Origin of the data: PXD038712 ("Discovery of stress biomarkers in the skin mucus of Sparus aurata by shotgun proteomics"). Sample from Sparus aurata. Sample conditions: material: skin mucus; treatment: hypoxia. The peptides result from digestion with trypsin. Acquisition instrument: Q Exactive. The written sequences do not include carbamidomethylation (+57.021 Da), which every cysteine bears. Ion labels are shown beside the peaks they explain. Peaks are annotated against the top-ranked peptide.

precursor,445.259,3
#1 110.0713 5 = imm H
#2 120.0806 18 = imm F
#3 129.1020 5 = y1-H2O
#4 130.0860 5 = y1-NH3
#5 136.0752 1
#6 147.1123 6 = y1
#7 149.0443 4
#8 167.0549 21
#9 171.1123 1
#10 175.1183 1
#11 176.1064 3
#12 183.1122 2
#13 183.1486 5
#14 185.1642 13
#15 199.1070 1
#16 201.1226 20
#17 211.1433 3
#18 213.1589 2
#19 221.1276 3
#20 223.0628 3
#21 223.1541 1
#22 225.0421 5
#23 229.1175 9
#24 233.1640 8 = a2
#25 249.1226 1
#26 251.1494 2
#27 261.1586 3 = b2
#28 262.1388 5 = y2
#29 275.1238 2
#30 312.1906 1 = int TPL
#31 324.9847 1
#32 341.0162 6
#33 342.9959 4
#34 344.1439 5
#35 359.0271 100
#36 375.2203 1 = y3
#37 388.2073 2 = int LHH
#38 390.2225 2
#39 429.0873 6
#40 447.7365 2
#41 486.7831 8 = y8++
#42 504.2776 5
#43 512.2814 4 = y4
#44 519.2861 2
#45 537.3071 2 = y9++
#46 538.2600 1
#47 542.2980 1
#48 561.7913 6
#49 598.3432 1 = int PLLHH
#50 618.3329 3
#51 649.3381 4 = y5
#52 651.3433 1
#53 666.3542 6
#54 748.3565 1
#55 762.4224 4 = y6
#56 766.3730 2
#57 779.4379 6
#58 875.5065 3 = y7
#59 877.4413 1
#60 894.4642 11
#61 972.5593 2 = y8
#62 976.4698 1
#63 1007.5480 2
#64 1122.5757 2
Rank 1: IFTPLLHHIDK
Match confidence: 0.99
Formula: C64H100N16O15; Calculated mass: 1332.7554 Da; Cleavages seen: 9 of 10; Source protein: Glucose-6-phosphate 1-dehydrogenase (G6PD, A0A671W2T6); Location: 491-501; Observed mass: 1332.755 Da
Likely also present: VLDLDLFRTDK (3+), giving 213.1589 [b2]; 519.2861 [y4]; 666.3542 [y5]; 779.4379 [y6]; 894.4642 [y7]; 1007.5480 [y8]; 1122.5757 [y9]